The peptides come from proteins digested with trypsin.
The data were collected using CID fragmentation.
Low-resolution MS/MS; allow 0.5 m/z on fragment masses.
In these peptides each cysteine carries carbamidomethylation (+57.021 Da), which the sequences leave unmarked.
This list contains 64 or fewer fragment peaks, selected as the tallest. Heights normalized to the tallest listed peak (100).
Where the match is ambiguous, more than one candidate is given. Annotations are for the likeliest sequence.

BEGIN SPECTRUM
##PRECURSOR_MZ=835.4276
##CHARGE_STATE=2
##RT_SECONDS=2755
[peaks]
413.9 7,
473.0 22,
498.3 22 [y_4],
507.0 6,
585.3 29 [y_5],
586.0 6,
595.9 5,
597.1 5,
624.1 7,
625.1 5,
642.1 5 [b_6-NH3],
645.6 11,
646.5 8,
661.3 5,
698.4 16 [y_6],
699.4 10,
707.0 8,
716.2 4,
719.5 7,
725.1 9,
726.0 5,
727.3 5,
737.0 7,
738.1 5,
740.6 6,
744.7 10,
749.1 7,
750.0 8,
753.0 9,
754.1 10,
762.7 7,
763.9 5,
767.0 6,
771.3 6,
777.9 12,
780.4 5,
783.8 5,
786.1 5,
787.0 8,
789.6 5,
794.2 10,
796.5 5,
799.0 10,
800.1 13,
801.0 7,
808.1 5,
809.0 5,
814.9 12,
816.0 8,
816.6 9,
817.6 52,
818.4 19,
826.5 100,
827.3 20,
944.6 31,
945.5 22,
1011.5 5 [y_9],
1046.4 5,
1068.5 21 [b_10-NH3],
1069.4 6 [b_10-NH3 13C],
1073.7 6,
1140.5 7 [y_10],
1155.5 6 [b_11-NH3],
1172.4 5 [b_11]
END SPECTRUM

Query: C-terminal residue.
R = arginine.

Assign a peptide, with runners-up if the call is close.
QQTGDENAQLSPILR
Est. probability: 99%

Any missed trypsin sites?
Count: 0.

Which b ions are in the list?
b11.

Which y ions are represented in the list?
y4, y5, y6, y9 and y10.